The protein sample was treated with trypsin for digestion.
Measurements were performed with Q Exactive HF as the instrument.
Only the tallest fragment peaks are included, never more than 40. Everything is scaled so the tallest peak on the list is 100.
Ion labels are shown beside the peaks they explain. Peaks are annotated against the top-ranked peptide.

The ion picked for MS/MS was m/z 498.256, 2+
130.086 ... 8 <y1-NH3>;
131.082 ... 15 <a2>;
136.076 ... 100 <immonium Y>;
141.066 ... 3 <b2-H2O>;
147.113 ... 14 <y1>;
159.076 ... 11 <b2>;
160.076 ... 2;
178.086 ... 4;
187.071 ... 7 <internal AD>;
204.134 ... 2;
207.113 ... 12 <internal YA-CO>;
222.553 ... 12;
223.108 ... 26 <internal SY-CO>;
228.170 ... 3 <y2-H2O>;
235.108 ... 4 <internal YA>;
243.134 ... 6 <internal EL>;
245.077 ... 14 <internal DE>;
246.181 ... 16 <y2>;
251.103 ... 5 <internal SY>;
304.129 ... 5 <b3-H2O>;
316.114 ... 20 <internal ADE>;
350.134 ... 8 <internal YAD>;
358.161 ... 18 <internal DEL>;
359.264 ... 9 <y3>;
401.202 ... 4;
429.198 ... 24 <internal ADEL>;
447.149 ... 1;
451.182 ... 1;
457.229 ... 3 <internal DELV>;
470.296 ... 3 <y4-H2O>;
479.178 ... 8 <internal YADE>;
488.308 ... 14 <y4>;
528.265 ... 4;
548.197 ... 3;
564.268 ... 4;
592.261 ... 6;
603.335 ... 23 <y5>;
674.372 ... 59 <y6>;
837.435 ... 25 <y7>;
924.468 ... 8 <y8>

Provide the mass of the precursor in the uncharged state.
Neutral mass: 994.497 Da; formula: (m/z − 1.00728) × 2.

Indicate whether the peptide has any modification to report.
None.

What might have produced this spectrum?
ASYADELVK
Estimated probability: 0.99
Lower-ranked matches: none found

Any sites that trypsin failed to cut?
No missed sites.